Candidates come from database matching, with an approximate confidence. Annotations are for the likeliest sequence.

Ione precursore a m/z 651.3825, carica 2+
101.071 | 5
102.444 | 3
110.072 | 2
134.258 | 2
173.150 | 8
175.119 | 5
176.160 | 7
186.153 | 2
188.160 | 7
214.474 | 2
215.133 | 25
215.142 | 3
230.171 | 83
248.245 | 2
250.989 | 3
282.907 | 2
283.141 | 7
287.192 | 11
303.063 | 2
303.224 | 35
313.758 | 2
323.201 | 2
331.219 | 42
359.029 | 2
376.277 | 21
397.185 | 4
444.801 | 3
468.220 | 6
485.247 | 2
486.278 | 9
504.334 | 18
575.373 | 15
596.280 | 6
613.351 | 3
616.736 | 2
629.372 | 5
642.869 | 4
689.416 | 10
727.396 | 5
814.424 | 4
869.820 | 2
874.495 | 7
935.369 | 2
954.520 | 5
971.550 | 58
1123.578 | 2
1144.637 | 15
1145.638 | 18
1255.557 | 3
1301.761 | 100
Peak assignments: {"376.28": "y1 +K[TMT6plex]", "504.33": "y2 +Q", "575.37": "y3 +A", "689.42": "y4 +N", "874.50": "y6 +GQ", "971.55": "y7 +P", "486.28": "y7(2+)", "331.22": "b1 +[TMT6plex]-T", "613.35": "b4 +PGQ", "727.40": "b5 +N", "954.52": "y7-NH3", "303.22": "a1", "642.87": "prec-NH3(2+)", "1301.76": "prec", "283.14": "int PGQ", "397.19": "int PGQN", "468.22": "int PGQNA", "596.28": "int PGQNAQ", "101.07": "Imm-Q", "230.17": "cleaved tag"}
Rank 1: [TMT6plex]-TPGQNAQK[TMT6plex]
Assignment confidence: 99%
Mods: a TMT 6/10/11-plex tag on the N-terminus and a TMT 6/10/11-plex tag on K8 | Formula: C50[13C]8H98N14[15N]2O17 | Calculated monoisotopic mass: 1300.7505 Da | Mass error: -0.0 ppm | Intensity explained: 74% | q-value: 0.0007 | Precursor neutral mass: 1300.750 Da | Stretches of unproven order: G3-Q4

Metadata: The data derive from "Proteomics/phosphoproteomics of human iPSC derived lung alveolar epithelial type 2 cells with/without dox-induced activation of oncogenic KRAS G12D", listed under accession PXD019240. Taxon: Homo sapiens. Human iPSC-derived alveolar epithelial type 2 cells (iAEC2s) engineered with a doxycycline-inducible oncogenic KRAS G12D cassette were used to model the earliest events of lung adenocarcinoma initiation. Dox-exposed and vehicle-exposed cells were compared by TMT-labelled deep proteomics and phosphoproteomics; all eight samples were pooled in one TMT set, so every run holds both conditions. Experimental condition: strain: iPSC line with NKX2-1 GFP and SFTPC tdTomato reporters; material: iPSC-derived alveolar epithelial type 2 cells; genotype: doxycycline-inducible KRAS G12D in AAVS1; extract: whole proteome; tmt mix: doxycycline vs vehicle. Protein cleavage by trypsin. MS/MS acquired on Q Exactive HF-X. Where isotope peaks gave a fragment's charge, it was converted to its singly charged m/z.